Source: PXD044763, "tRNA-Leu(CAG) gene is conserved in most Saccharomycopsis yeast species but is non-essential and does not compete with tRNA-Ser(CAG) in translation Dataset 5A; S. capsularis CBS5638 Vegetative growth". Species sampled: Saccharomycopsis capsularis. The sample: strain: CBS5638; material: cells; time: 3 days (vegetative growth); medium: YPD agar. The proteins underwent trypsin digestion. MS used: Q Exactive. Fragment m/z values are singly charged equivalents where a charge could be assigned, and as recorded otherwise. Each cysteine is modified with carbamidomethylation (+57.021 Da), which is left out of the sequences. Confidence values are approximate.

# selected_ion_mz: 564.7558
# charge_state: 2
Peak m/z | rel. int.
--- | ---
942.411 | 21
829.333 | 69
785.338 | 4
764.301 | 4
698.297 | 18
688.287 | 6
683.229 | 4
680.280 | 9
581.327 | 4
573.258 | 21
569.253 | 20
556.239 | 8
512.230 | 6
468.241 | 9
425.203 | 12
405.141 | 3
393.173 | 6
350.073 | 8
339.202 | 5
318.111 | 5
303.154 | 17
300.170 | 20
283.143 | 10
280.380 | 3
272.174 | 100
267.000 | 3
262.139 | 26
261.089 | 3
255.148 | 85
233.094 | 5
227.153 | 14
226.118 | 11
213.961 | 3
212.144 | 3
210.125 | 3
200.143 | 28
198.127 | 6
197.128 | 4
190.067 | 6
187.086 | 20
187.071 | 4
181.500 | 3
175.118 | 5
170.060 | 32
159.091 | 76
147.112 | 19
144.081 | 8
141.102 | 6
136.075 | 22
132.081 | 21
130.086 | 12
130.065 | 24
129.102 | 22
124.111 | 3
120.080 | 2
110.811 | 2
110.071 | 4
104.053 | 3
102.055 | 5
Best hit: WLMEGSYDK
Match confidence: 0.99
Molecular formula: C51H73N11O16S; Mass error: +1.2 ppm; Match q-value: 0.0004; Source protein: Proteasome regulatory particle lid subunit (DASC09_059780, A0AAV5QVT5); Measured neutral mass: 1127.497 Da; Order not shown by the fragments: none
Peak identities: 102.06 (immonium E) | 104.05 (immonium M) | 129.10 (y1-H2O+) | 130.09 (y1-NH3+) | 136.08 (immonium Y) | 147.11 (y1+) | 159.09 (immonium W) | 187.07 (internal EG) | 233.09 (internal ME-CO) | 261.09 (internal ME) | 262.14 (y2+) | 272.17 (a2+) | 300.17 (b2+) | 318.11 (internal MEG) | 405.14 (internal MEGS) | 425.20 (y3+) | 512.23 (y4+) | 556.24 (precursor-NH3++) | 569.25 (y5+) | 680.28 (y6-H2O+) | 698.30 (y6+) | 829.33 (y7+) | 942.41 (y8+)